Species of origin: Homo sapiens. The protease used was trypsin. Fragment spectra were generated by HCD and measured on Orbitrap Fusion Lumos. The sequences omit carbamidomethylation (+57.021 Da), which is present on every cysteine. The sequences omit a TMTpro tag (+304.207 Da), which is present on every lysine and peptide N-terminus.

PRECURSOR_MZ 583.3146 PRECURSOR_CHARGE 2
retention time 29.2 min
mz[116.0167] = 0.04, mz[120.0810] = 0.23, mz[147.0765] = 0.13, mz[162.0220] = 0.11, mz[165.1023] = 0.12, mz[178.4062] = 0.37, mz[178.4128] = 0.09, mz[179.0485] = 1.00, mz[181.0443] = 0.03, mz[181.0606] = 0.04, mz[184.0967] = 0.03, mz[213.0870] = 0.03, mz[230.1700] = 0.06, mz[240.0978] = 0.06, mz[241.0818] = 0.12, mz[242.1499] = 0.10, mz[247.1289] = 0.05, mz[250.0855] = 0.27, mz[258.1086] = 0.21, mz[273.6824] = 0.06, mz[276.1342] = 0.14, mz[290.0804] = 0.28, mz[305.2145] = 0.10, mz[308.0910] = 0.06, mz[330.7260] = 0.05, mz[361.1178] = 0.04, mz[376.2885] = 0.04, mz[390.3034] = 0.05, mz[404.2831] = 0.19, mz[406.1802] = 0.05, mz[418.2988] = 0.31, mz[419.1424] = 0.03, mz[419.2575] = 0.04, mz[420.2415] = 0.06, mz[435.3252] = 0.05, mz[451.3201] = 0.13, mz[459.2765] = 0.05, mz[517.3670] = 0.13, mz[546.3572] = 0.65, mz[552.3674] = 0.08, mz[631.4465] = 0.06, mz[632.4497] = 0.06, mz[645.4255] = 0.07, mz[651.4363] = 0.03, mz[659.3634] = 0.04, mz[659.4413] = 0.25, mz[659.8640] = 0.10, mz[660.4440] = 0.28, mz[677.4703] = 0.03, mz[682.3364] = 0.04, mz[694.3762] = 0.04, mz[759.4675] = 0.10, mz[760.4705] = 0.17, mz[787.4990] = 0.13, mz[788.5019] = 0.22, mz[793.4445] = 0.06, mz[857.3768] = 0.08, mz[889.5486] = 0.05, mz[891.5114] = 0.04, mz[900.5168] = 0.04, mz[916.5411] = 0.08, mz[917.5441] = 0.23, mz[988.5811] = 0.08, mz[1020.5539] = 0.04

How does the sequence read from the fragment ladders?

Precursor m/z = 583.3146, charge = 2+, neutral mass = 1164.615 Da.

The b-ion series, read from the N-terminus, with a start of 1.007 (one proton):
b1 418.2988: +417.2915 = L/I with the terminal +304.21
b2 546.3572: +128.0584 = Q
b3 659.4413: +113.0841 = L/I
b4 787.4990: +128.0577 = Q
b5 916.5411: +129.0421 = E
End of the b ladder to MH+ - H2O: 231.07 = tentatively A + C(+57.02), order unknown

From these steps alone: LQLQE<gap 231.07>. Any L could be I.

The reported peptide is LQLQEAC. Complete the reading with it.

- AC(+57.02): calculated 231.068, observed 231.07
Whole peptide: calculated 1164.613 Da, measured 1164.615.

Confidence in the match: 99%
Matched peaks: {"179.0485": "y1+", "546.3572": "b2+", "418.2988": "b1+", "250.0855": "y2+", "659.4413": "b3+", "787.4990": "b4+", "305.2145": "intact tag", "916.5411": "b5+", "631.4465": "a3+", "390.3034": "a1+", "361.1178": "y3-H2O+"}